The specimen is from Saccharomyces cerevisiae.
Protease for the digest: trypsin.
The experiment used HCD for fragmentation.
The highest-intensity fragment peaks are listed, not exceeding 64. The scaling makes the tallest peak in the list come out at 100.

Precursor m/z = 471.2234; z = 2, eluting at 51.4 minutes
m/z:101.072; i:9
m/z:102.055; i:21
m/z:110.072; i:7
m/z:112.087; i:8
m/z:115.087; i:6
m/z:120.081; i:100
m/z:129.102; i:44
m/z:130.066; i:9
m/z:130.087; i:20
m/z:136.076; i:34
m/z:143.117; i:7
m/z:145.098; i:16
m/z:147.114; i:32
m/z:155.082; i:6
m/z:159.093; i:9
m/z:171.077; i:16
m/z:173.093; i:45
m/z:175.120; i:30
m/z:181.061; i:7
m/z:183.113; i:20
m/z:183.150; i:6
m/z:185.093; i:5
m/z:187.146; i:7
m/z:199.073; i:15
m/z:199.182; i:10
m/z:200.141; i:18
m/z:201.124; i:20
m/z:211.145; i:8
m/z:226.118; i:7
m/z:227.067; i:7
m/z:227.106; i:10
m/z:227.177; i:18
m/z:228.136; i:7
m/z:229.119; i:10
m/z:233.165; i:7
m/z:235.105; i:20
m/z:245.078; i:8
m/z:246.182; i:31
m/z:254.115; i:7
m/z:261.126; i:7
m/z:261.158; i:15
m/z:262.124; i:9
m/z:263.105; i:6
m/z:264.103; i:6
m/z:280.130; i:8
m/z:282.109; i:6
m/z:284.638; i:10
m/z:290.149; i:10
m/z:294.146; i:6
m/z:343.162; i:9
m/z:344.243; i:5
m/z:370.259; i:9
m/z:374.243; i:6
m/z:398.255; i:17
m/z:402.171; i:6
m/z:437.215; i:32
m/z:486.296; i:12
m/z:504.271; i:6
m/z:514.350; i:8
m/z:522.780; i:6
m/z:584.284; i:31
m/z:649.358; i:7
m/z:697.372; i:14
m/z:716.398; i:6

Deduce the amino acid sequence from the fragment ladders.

The precursor m/z of 471.2234 at charge 2+ translates to a neutral mass of 940.432 Da.

y-ion series, C-terminus onward, starting at 19.018 (water plus a proton):
y1 175.120: +156.102 = R
y2 290.149: +115.029 = D
y3 437.215: +147.066 = F
y4 584.284: +147.069 = F
y5 697.372: +113.088 = L/I
Remainder from the last y ion to MH+: 244.07 = perhaps D + E (order unknown)

That gives {244.07}LFFDR; these steps do not settle the rest. Each L may be isoleucine.

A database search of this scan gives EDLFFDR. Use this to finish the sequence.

244.07 = ED (calculated 244.070)
Calculated mass 940.429 Da; observed 940.432 Da.

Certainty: 0.98
Interpreted peaks: 102.055 a1, 112.087 immonium R-NH3, 120.081 immonium F, 175.120 y1, 227.067 b2-H2O, 245.078 b2, 290.149 y2, 437.215 y3, 584.284 y4, 697.372 y5